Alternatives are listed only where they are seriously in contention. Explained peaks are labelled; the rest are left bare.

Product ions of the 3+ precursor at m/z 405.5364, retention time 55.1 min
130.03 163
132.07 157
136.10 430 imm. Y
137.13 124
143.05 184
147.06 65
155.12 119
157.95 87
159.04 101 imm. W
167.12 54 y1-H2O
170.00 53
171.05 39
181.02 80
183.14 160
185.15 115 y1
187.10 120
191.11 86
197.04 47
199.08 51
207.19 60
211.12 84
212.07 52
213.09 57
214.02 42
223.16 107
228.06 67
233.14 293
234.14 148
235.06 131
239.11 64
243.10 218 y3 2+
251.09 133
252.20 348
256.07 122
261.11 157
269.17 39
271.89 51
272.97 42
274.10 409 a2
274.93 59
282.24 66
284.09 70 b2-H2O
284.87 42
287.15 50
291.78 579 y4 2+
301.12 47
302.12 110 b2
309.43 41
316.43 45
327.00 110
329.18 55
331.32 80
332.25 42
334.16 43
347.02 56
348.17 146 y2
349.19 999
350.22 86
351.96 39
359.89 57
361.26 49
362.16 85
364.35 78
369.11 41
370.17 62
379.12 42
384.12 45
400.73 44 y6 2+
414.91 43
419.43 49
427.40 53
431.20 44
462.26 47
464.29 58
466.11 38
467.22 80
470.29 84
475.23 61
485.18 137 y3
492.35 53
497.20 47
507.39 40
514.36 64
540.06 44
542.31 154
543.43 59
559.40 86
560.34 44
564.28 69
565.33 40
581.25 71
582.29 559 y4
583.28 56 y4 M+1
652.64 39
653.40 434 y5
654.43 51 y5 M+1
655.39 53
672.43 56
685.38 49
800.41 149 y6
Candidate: DWLFAPHYR[+10.0083]
Confidence in the match: 0.99
Monoisotopic mass: 1213.5908 Da
Matched intensity: 33%
Backbone bonds with an ion: 7 of 8
Organism: Homo sapiens
Measured neutral mass: 1213.587 Da
Order not shown by the fragments: D1-W2

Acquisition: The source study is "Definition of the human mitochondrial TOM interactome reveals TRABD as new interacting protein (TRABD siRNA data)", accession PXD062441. Organism(s): Homo sapiens. Recorded for this sample: strain: HEK293 Flp-In T-REx; material: whole cell lysate; medium: SILAC DMEM high glucose with 10% dialyzed FBS; time: 72 h after siRNA transfection; silac mix: TRABD siRNA versus non-targeting siRNA. The digestion used trypsin. Instrument: Orbitrap Ascend; fragmentation: HCD. Fragment masses are of low resolution, good to about 0.5 m/z.